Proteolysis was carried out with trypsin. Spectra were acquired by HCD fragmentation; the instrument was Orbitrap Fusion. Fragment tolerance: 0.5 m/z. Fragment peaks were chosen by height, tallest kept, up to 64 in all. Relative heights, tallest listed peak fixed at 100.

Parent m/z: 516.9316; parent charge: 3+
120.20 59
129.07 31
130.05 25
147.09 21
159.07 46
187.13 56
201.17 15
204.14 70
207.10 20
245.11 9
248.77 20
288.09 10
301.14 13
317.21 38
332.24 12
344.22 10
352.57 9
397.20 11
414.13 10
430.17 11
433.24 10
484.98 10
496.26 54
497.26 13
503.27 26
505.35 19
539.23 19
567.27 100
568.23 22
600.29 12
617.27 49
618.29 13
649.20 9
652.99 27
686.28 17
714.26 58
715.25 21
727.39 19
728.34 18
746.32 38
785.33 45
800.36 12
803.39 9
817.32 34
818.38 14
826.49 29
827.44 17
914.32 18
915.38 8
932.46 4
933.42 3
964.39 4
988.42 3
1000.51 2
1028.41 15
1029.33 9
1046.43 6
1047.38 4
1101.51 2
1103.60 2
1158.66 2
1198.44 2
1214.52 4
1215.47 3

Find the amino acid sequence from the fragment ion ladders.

The precursor m/z of 516.9316 at charge 3+ translates to a neutral mass of 1547.773 Da.

y series, C-terminal residue first, counted from water plus a proton (19.018):
y1 147.09: +128.07 = K/Q
y2 204.14: +57.05 = G
y3 317.21: +113.07 = L/I
y4 503.27: +186.06 = W
y5 617.27: +114.00 = N
y6 746.32: +129.05 = E
y7 817.32: +71.00 = A
y8 964.39: +147.07 = F
From the last y ion to the intact peptide (MH+): 584.39 = a gap that this step does not resolve

We read the b series from the N-terminus, starting from a proton (1.007):
b2 245.11: +244.10 = a gap that fits D + E, or F + P, or L/I + M, or M(+15.99) + P (order open)
b ion 803.39: +558.28 = a gap that this step does not resolve
b ion 932.46: +129.07 = E
b ion 1046.43: +113.97 = N

Joining the ladders at b 245.11 and y 964.39: 340.29 = a gap that this step does not resolve

These steps get as far as [244.10 Da][340.29 Da]FAENWLG(K/Q), leaving the gaps open. Each L may be isoleucine.

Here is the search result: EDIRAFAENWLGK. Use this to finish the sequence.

- ED: calculated 244.070, observed 244.10
- IRA: calculated 340.222, observed 340.29
The peptide's calculated mass is 1547.773 Da.

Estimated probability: 0.99
Peak labels: 147.09 = y1; 204.14 = y2; 317.21 = y3; 503.27 = y4; 617.27 = y5; 746.32 = y6; 817.32 = y7; 964.39 = y8; 652.99 = y11^2+; 245.11 = b2; 803.39 = b7; 932.46 = b8; 1046.43 = b9; 129.07 = y1-H2O; 187.13 = y2-NH3; 600.29 = y5-NH3; 800.36 = y7-NH3; 496.26 = b4-H2O; 567.27 = b5-H2O; 785.33 = b7-H2O; 1028.41 = b9-H2O; 1214.52 = b10-H2O; 120.20 = F immonium; 159.07 = W immonium; 618.29 = y5 M+1; 818.38 = y7 M+1; 933.42 = b8 M+1; 1029.33 = b9-H2O M+1; 1047.38 = b9 M+1